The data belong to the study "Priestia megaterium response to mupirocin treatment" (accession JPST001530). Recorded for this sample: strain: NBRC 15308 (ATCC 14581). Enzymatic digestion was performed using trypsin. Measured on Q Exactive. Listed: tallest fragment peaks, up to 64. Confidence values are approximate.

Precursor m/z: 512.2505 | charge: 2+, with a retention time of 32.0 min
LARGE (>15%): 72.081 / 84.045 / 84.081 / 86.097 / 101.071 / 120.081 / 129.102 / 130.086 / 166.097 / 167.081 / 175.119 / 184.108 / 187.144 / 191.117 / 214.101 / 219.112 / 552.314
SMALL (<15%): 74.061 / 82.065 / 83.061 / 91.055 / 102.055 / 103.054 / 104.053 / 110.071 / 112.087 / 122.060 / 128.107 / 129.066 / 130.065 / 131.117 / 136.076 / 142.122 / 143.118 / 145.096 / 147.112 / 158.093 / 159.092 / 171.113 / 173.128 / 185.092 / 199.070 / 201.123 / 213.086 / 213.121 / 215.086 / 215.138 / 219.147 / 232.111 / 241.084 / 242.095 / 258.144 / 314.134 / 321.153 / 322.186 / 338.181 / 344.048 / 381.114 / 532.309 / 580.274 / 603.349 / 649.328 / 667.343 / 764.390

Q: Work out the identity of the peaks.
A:
74.061 → T immonium
84.045 → Q-NH3 immonium
86.097 → L/I immonium
101.071 → a1
104.053 → M immonium
112.087 → R-NH3 immonium
136.076 → Y immonium
158.093 → y1-NH3
175.119 → y1
232.111 → a2
242.095 → b2-H2O
314.134 → PDT internal
321.153 → y2-NH3
338.181 → y2
552.314 → y4
649.328 → y5-H2O
667.343 → y5
764.390 → y6

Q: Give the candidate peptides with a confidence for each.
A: QMPDTIYR
Confidence in the match: 99%

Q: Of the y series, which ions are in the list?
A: y1, y2, y4, y5 and y6.